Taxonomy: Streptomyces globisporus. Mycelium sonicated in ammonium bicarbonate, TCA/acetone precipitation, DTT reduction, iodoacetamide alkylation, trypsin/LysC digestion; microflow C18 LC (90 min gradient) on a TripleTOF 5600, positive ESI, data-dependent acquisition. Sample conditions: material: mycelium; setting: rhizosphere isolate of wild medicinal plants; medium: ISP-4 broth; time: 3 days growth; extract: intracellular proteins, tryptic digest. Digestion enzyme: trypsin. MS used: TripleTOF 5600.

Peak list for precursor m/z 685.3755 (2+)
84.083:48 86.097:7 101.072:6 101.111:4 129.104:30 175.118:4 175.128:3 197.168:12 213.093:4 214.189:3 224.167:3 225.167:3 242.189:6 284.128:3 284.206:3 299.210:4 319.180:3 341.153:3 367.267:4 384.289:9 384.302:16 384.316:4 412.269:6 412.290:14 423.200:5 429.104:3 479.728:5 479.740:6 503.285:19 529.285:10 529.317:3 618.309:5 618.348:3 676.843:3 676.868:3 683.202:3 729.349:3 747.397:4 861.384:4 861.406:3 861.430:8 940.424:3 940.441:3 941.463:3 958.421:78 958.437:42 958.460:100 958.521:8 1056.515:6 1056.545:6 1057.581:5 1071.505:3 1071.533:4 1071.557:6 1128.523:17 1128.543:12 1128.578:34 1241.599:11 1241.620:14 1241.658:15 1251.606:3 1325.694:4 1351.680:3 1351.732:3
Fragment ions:
ion	m/z
y(1) +R	175.118
y(5)	503.285
y(6) +D	618.309
y(8) +NE	861.406
y(9) +P	958.460
y(9)²⁺	479.728
y(10) +L	1071.533
y(11) +G	1128.578
y(12) +L	1241.658
b(2) +KL	242.189
b(3) +G	299.210
b(4) +L	412.290
y(7)-H2O	729.349
y(9)-H2O	940.441
a(2)	214.189
p-NH3²⁺	676.868
imm(L/I)	86.097
Top hit: KLGLPNEDALSGR - 99%
Calculated mass: 1368.7361 Da; Precursor mass error: +0.2 ppm; Share of listed intensity explained: 35%; Source protein: Thioredoxin reductase (trxB, A0A2U8NP96); Protein positions: 119-131; Species: Streptomyces globisporus